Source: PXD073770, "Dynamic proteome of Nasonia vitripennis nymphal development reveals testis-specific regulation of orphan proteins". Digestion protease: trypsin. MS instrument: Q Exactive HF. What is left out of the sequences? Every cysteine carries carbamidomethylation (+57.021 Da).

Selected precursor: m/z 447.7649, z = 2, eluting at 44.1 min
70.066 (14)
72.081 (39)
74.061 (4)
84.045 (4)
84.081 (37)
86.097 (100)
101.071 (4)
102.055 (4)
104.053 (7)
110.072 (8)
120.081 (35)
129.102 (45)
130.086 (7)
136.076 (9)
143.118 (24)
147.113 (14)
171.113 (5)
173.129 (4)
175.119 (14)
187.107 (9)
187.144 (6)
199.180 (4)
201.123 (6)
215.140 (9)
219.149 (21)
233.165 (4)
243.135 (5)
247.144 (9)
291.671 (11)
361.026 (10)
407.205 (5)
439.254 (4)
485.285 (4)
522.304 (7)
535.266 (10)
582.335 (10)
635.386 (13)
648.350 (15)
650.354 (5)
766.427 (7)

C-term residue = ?
R (arginine).

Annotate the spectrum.
175.119 is y1 +R, 522.304 is y4 +SIF, 635.386 is y5 +L, 766.427 is y6 +M, 439.254 is precursor-NH3++, 84.081 is immonium K-NH3, 86.097 is immonium L/I, 104.053 is immonium M, 120.081 is immonium F

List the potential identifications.
KMLSIFR [firm, 98%]

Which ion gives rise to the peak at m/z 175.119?
m/z 175.119: y1, the last residue (R), charge 1+.